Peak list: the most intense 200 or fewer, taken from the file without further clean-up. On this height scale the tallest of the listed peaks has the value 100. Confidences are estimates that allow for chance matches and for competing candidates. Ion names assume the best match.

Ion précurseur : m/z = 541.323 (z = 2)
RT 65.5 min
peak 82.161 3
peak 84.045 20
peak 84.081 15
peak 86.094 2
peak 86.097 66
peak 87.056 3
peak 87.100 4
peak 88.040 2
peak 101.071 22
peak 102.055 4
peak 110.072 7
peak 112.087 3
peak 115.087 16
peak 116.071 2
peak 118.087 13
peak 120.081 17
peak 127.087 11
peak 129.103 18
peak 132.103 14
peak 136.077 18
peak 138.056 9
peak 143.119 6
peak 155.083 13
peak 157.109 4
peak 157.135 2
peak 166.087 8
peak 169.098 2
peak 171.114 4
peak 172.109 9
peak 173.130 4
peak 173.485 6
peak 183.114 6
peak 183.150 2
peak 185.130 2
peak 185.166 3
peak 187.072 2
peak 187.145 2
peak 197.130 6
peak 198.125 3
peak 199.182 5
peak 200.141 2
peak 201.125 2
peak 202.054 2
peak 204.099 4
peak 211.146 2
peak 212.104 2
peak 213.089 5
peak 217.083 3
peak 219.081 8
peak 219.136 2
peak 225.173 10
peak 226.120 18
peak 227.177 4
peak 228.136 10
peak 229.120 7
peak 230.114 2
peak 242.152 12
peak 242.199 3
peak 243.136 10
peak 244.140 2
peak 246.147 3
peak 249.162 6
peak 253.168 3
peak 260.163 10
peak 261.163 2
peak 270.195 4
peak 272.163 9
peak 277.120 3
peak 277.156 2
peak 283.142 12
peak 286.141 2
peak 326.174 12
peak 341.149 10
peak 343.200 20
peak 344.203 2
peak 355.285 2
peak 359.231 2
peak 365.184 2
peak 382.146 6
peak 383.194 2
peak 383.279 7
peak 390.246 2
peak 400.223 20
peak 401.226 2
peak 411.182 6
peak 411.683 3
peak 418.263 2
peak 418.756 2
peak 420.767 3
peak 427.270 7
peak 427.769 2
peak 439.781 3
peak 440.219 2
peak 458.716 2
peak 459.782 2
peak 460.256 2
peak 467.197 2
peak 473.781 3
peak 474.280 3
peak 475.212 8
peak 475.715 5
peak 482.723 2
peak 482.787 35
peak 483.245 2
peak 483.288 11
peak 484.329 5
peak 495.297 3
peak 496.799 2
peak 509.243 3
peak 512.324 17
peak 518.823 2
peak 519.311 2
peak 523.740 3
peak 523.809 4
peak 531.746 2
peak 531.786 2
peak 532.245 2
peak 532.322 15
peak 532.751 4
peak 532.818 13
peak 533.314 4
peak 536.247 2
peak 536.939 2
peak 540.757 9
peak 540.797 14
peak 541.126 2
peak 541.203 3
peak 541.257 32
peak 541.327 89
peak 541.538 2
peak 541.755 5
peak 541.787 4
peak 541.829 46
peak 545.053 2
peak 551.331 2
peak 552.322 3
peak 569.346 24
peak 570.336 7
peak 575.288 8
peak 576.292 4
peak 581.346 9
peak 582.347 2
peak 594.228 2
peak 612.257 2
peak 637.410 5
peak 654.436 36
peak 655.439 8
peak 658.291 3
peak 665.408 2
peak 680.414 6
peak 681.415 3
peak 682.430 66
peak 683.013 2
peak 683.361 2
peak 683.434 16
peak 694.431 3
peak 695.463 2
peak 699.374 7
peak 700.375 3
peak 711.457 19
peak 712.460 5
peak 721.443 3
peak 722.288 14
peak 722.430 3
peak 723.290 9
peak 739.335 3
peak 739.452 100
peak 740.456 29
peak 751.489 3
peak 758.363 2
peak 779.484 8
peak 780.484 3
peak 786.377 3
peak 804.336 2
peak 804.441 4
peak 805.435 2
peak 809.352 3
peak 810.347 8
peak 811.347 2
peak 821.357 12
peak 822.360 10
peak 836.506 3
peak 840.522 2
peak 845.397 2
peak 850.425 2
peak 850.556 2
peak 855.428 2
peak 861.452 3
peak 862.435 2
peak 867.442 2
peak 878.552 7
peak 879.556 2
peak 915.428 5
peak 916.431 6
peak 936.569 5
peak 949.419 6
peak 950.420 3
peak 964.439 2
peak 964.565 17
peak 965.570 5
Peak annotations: 84.045 (imm E-18), 86.097 (imm L/I), 87.100 (imm L/I isotope), 101.071 (imm Q), 102.055 (imm E), 112.087 (imm R-17), 118.087 (y1), 127.087 (internal GP-28), 143.119 (internal GL-28), 155.083 (internal GP), 171.114 (internal GL), 187.072 (internal EG), 198.125 (internal PQ-28), 199.182 (internal IL-28), 226.120 (internal PQ), 227.177 (internal IL), 228.136 (y2-18), 229.120 (y2-17), 242.199 (a2), 243.136 (internal LE), 244.140 (internal LE isotope), 246.147 (y2), 253.168 (b2-17), 270.195 (b2), 283.142 (internal GPQ), 326.174 (y3-17), 343.200 (y3), 344.203 (y3 isotope), 355.285 (a3), 383.194 (y4-17), 383.279 (b3), 400.223 (y4), 401.226 (y4 isotope), 418.756 (b8^2+), 473.781 (b9-18^2+), 474.280 (b9-18^2+ isotope), 482.787 (b9^2+), 483.288 (b9^2+ isotope), 484.329 (a4), 495.297 (b4-17), 512.324 (b4), 532.322 (prec-18^2+), 541.327 (prec^2+), 551.331 (b5-18), 552.322 (b5-17), 569.346 (b5), 654.436 (a6), 655.439 (a6 isotope), 665.408 (b6-17), 682.430 (b6), 683.434 (b6 isotope), 699.374 (y7), 700.375 (y7 isotope), 711.457 (a7), 712.460 (a7 isotope), 721.443 (b7-18), 722.430 (b7-17), 739.452 (b7), 740.456 (b7 isotope), 836.506 (b8), 936.569 (a9), 964.565 (b9), 965.570 (b9 isotope)
Sequence: RILEGLGPQV
Conf.: secure
Mods: none
Molecular formula: C48H84N14O14
Theoretical neutral mass: 1080.6291 Da
Matched intensity: 55%
Bond coverage: 8 of 9
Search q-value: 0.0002
Protein: Nuclear receptor corepressor 2 (NCOR2, Q9Y618)
Protein positions: 243-252

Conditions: Sample species: Homo sapiens. HLA-I complexes from SK-N-MC/HLA-A*02:01 cells were immunoprecipitated (bb7.2 then w6/32) and acid-eluted. Peptides were fractionated on monolithic C18 RP-HPLC into pools, then analysed label-free on an Orbitrap Fusion. Recorded for this sample: run type: fraction series; strain: SK-N-MC expressing HLA-A*02:01; material: cells; health: Ewing sarcoma; treatment: interferon gamma; dose: 100 IU/mL; time: 24 h; extract: HLA class I peptides (bb7.2 immunoprecipitation); fraction: 1. Protease treatment was omitted before the peptides were measured. Instrument: Orbitrap Fusion (fragmentation by HCD).